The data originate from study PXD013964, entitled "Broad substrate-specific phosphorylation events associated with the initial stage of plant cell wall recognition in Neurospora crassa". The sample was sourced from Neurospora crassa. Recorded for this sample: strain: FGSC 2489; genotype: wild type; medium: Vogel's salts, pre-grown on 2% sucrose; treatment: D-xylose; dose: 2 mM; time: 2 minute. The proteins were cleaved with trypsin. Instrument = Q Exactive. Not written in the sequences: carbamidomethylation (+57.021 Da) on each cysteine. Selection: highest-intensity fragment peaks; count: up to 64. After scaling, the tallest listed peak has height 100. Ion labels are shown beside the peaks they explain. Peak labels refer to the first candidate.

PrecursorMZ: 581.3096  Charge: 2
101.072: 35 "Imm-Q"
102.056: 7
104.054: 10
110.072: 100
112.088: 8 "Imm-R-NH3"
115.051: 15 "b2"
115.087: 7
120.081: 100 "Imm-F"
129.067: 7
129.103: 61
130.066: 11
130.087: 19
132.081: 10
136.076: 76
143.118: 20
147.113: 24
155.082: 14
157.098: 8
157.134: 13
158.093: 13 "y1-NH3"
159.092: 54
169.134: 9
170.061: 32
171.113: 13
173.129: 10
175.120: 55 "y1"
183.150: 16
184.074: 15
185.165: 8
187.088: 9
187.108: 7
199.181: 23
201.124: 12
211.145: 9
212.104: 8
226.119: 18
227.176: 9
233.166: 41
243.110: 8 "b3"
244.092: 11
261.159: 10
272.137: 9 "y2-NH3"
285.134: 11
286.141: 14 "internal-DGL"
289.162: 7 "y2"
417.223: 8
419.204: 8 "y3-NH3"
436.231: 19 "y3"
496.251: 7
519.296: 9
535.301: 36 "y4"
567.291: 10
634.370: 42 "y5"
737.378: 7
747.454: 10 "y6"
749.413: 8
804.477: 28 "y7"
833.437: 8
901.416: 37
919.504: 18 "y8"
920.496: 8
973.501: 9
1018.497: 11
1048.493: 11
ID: GGQDGLVVFNR
Confidence in the match: highly likely
Runners-up: none close
PTMs: none; Formula: C50H80N16O16; Monoisotopic mass: 1160.5938 Da; Mass error: +9.3 ppm; Backbone bonds with an ion: 9 of 10; From protein: Sidoreflexin (NCU00227, Q7RZY4); Taxon: Neurospora crassa; Neutral mass: 1160.605 Da